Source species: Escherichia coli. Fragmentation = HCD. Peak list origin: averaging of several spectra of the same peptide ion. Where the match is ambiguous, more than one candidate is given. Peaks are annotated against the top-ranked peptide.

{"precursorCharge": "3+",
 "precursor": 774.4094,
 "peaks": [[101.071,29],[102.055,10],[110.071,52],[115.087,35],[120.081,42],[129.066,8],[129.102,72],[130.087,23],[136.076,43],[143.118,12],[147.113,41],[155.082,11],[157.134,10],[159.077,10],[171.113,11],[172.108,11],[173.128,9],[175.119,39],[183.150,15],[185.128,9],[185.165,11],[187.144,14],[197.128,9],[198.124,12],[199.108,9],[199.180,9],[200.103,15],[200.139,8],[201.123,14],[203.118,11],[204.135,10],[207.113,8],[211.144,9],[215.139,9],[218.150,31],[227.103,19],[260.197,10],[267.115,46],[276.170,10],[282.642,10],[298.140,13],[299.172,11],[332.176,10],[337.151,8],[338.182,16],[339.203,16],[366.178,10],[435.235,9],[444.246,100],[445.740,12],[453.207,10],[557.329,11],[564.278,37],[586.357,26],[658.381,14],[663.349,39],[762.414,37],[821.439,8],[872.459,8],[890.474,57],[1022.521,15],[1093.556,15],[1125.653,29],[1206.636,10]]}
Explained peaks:
mz,ion
147.113,y1
218.150,y2
444.246,y4
557.329,y5
658.381,y6
821.439,y7
1022.521,y9
1093.556,y10
1206.636,y11
211.144,b2
435.235,b4
564.278,b5
282.642,b5++
663.349,b6
332.176,b6++
762.414,b7
890.474,b8
445.740,b8++
129.102,y1-H2O
130.087,y1-NH3
200.139,y2-H2O
201.123,y2-NH3
872.459,b8-H2O
183.150,a2
157.134,internal-LA-CO
159.077,internal-AS
185.128,internal-LA
187.144,internal-TL-CO
197.128,internal-TL-H2O
199.108,internal-PE-CO
215.139,internal-TL
227.103,internal-PE
298.140,internal-PEA
338.182,internal-LSH
339.203,internal-PQL
366.178,internal-HEV
453.207,internal-SHEV
101.071,imm Q
102.055,imm E
110.071,imm H
136.076,imm Y
Leading candidate: PLSHEVVQPQLASNYTLPEAK
Match probability: 99%
Modified residues: none | Theoretical neutral mass: 2320.2063 Da | Share of listed intensity explained: 69% | Species: Escherichia coli